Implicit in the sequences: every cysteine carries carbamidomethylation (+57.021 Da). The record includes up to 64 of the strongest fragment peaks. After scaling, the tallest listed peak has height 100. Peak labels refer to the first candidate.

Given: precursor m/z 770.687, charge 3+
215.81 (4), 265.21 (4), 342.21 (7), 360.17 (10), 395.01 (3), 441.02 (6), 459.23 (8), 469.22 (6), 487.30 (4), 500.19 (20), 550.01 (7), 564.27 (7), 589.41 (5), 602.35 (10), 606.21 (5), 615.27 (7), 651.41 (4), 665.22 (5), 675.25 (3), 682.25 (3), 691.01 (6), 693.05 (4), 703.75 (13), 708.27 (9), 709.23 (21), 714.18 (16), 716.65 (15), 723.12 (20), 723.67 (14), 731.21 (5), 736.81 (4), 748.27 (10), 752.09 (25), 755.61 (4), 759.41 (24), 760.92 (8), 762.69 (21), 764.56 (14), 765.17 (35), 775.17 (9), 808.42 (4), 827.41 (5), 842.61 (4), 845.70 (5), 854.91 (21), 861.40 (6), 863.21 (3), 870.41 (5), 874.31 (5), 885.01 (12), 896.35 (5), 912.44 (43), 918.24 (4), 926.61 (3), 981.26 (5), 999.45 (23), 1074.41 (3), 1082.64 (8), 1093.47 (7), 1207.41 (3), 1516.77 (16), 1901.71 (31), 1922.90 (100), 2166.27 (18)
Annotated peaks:
mz,ion
459.23,y4
999.45,y9
500.19,y9²⁺
564.27,y10²⁺ +K
615.27,y11²⁺ +T
708.27,y12²⁺ +W
854.91,y14²⁺ +YM
912.44,y15²⁺ +D
1922.90,y16 +V
703.75,y17³⁺ +W
2166.27,y18 +G
723.12,y18³⁺
752.09,y19³⁺ +S
487.30,b5
602.35,b6 +D
896.35,b8 +YM
926.61,b16²⁺
827.41,y7-H2O
764.56,y13-H2O²⁺
469.22,b5-H2O
748.27,b7-NH3
360.17,a4
Candidate: GSGWVDYMWTKPGEEKPSQK [99%]
Elemental formula: C104H152N26O32S
Monoisotopic mass: 2309.0787 Da
Cleavages seen: 11 of 19
Protein: Double cache domain-containing protein (dnm_090360, A0A975BX67)
Protein positions: 115-134
Organism: Desulfonema magnum

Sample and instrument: Taxonomy: Desulfonema magnum str. Montpellier. Recorded for this sample: material: cells; medium: butyrate; extract: whole-cell lysate, in-solution tryptic digest (shotgun). The protease here was trypsin. MS/MS acquired on Bruker Daltonics amaZon series. MS2 resolution: low (0.5 m/z tolerance).